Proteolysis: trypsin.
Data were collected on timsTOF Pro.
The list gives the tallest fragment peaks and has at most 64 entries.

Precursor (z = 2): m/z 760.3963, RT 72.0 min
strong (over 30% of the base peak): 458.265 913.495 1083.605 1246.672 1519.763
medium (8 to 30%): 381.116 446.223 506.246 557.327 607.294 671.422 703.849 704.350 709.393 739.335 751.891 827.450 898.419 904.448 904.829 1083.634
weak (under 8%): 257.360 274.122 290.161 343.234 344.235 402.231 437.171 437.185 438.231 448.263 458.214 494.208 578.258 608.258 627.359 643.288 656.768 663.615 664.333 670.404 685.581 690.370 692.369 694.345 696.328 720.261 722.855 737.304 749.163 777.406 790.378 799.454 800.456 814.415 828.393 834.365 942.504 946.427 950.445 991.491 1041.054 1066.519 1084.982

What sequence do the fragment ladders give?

Neutral precursor mass: 1518.778 Da, from m/z 760.3963 at charge 2+.

Here is the y series, read from the C-terminus and starting from water plus a proton (19.018):
y ion 343.234: +324.216 = a stretch of undetermined residues
y ion 458.265: +115.031 = D
y ion 557.327: +99.062 = V
y ion 670.404: +113.077 = L/I
y ion 799.454: +129.050 = E
y ion 913.495: +114.041 = N
y ion 1083.605: +170.110 = maybe A + V, or G + L/I; order not shown
y ion 1246.672: +163.067 = Y
Whole peptide (MH+) minus the last y ion: 273.11 = maybe C(+57.02) + L/I, or S + W; order not shown

For the b series, read from the N-terminus and start from a proton (1.007):
b2 274.122: +273.115 = maybe C(+57.02) + L/I, or S + W; order not shown
b3 437.185: +163.063 = Y
b4 494.208: +57.023 = G
b5 607.294: +113.086 = L/I

Sequence with mass gaps: [273.115 Da]YGLNELVD[324.216 Da]. L stands for leucine or isoleucine, which have the same mass.

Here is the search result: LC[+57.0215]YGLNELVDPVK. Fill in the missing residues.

273.115: LC[+57.0215], 273.115 by calculation
324.216: PVK, 324.216 by calculation
Peptide mass: 1518.775 Da (calculated).

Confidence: secure
Labelled peaks: y3 = 343.234 | y4 = 458.265 | y5 = 557.327 | y6 = 670.404 | y7 = 799.454 | y8 = 913.495 | y10 = 1083.605 | y11 = 1246.672 | y12++ = 703.849 | b2 = 274.122 | b3 = 437.185 | b4 = 494.208 | b5 = 607.294 | b8-NH3 = 946.427 | precursor-NH3++ = 751.891